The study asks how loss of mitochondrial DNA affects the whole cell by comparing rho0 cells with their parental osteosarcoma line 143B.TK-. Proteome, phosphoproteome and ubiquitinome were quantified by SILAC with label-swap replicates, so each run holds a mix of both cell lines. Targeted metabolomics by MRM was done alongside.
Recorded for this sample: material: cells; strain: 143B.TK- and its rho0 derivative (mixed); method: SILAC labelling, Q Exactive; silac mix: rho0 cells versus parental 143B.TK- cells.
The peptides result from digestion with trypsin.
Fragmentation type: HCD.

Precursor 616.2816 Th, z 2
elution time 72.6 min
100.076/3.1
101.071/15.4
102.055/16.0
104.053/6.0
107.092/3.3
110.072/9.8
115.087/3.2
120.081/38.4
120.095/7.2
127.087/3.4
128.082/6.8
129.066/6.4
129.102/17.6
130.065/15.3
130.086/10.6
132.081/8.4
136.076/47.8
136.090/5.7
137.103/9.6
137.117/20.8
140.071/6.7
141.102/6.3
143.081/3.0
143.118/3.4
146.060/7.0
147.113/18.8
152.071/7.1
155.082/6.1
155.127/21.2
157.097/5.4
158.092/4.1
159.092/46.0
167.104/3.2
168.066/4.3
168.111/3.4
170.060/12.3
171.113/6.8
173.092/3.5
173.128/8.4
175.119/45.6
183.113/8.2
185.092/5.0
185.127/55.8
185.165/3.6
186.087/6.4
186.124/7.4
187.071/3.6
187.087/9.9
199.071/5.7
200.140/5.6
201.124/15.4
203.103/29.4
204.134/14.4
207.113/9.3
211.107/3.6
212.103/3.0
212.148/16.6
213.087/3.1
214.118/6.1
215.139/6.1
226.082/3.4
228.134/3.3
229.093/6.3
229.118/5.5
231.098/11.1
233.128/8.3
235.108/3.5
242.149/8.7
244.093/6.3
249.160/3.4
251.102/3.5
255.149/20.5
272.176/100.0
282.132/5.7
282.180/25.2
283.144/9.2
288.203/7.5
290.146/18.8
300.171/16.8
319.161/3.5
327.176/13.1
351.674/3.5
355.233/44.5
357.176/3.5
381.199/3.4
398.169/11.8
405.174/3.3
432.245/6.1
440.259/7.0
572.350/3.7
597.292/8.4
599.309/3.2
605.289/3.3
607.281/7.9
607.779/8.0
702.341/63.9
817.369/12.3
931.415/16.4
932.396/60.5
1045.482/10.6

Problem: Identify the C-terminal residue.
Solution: R, arginine.

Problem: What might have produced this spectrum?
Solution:
1) WIDN[+0.9840]PTVDDR (almost certain)

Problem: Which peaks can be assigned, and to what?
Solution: y1-17 (158.092) | imm(W) (159.092) | y1 (175.119) | a2 (272.176) | y2 (290.146) | b2 (300.171) | y6^2+ (351.674) | y3 (405.174) | y5 (605.289) | prec-18^2+ (607.281) | prec-18^2+ isotope (607.779) | y6 (702.341) | y7 (817.369) | y8 (932.396) | y9 (1045.482)

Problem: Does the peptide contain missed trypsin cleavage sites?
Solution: None.

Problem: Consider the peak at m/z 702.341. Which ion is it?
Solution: The peak at m/z 702.341 is assigned to y6, which represents the last 6 residues (PTVDDR), charge 1+.